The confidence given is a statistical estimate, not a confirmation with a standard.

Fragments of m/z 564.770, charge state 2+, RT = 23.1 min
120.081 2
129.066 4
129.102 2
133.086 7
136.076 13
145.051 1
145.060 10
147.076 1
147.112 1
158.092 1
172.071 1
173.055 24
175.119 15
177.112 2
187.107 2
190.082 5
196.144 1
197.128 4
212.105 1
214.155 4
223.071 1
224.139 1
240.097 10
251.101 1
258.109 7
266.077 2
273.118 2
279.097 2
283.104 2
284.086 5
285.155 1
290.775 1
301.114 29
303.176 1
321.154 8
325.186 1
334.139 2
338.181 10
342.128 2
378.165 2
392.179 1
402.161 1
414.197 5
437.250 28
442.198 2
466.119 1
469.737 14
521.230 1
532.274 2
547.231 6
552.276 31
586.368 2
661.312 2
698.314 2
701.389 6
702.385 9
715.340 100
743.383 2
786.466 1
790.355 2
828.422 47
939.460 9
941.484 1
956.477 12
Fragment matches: 175.119 y1 +R | 338.181 y2 +Y | 437.250 y3 +V | 552.276 y4 +D | 715.340 y5 +Y | 828.422 y6 +I | 956.477 y7 +Q | 173.055 b1 +(+43.01)-E | 301.114 b2 +Q | 414.197 b3 +I | 158.092 y1-NH3 | 321.154 y2-NH3 | 698.314 y5-NH3 | 939.460 y7-NH3 | 469.737 y7-H2O++ | 283.104 b2-H2O | 284.086 b2-NH3 | 145.060 a1 | 273.118 a2 | 251.101 YD-CO internal | 279.097 YD internal | 378.165 YDV internal | 392.179 IYD internal | 136.076 imm Y
Likeliest peptide: (+43.01)-EQIYDVYR
Estimated probability: 99%
Could also be: nothing close
Theoretical neutral mass: 1127.5247 Da
Species: Homo sapiens

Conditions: Species sampled: Homo sapiens. Sample details: run type: fraction series; strain: HEK293; material: cells; fraction: 03. Digestion enzyme: trypsin. Which fragmentation method? HCD.